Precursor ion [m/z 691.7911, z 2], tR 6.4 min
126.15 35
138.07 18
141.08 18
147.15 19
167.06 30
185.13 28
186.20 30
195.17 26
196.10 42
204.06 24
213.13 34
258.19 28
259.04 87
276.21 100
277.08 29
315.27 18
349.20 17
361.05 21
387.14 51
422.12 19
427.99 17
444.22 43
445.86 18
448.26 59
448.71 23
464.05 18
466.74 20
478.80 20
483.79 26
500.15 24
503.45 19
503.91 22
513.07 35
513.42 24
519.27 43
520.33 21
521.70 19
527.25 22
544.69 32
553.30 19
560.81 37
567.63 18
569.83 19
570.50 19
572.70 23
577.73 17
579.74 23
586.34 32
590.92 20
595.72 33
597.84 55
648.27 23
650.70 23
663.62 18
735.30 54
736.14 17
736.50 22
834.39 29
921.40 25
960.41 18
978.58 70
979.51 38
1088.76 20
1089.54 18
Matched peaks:
ion	m/z
y2	276.21
b2-H2O	259.04
y10	978.58
y4	448.26
y7	735.30
b3-H2O	387.14
b4-H2O	444.22
y5	519.27
y10 isotope	979.51
y8	834.39
b2	277.08
y2-H2O	258.19
y9	921.40
y6 or b6	648.27
y1	147.15
y10-H2O	960.41
y7 isotope	736.14
Peptide call: EM[Oxidation]QGSVSEAGDEK (99%)
Modifications: oxidation on M2; Precursor error: +0.7 ppm; Bond coverage: 9 of 12; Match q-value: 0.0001; Precursor neutral mass: 1381.568 Da

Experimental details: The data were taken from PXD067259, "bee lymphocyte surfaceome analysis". The sample analysed here came from Apis mellifera. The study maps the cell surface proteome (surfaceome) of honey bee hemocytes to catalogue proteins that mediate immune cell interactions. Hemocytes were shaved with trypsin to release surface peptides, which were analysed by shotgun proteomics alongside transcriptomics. The sample: material: hemocytes; extract: cell-surface tryptic shaving peptides. Protein digestion was performed with trypsin. Data were collected with HCD fragmentation on Orbitrap Exploris 240. Expect fragment mass errors of up to 0.5 m/z.